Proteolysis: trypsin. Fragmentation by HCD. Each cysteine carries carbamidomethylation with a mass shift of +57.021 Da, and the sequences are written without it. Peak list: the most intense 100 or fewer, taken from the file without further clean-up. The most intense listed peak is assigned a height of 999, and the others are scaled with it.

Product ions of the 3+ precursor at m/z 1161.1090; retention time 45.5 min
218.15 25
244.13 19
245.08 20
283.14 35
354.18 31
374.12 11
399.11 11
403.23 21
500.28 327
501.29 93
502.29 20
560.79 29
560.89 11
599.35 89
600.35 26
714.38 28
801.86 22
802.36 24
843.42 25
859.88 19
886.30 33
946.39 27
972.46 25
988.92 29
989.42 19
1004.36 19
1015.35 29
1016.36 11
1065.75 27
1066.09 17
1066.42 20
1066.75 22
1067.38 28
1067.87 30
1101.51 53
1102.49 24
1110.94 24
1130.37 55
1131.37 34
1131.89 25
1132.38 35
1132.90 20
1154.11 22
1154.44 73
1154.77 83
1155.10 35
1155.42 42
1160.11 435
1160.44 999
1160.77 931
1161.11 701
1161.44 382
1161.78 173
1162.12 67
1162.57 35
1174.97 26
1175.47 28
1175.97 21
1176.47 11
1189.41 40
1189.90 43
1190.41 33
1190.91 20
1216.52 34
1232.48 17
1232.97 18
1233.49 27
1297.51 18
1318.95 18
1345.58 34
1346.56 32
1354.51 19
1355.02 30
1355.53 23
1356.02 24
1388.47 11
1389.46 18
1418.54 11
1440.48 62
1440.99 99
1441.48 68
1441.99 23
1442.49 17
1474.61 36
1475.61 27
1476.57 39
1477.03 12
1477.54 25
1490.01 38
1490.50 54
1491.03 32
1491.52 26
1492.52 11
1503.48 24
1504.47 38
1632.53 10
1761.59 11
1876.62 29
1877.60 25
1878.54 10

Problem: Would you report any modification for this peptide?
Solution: Yes, record acetylation on the N-terminus.

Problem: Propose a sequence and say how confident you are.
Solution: [+42.0106]-EDDEDKDEDEEDEEDKEEDEEEDVPGQAK
ID confidence: high, 90%
Other candidates: EDDEDK[+42.0106]DEDEEDEEDKEEDEEEDVPGQAK - very low, 5%

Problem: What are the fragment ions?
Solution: 218.15 (y2 +AK) | 403.23 (y4 +GQ) | 500.28 (y5 +P) | 599.35 (y6 +V) | 714.38 (y7 +D) | 843.42 (y8 +E) | 972.46 (y9 +E) | 1101.51 (y10 +E) | 1216.52 (y11 +D) | 1345.58 (y12 +E) | 1474.61 (y13 +E) | 801.86 (y14^2 +K) | 1174.97 (y20^2) | 1232.48 (y21^2 +D) | 1354.51 (y23^2 +DE) | 1418.54 (y24^2 +K) | 1065.75 (y27^3 +DED) | 1004.36 (b16^2) | 374.12 (a3) | 1161.11 (p^3) | 283.14 (internal PGQ) | 354.18 (internal PGQA) | 501.29 (y5 13C) | 502.29 (y5 13C2) | 600.35 (y6 13C) | 802.36 (y14^2 13C) | 1066.09 (y27^3 13C) | 1066.42 (y27^3 13C2) | 1066.75 (y27^3 13C3) | 1161.44 (p^3 13C) | 1161.78 (p^3 13C2) | 1162.12 (p^3 13C3) | 1175.47 (y20^2 13C) | 1175.97 (y20^2 13C2) | 1176.47 (y20^2 13C3) | 1232.97 (y21^2 13C) | 1475.61 (y13 13C)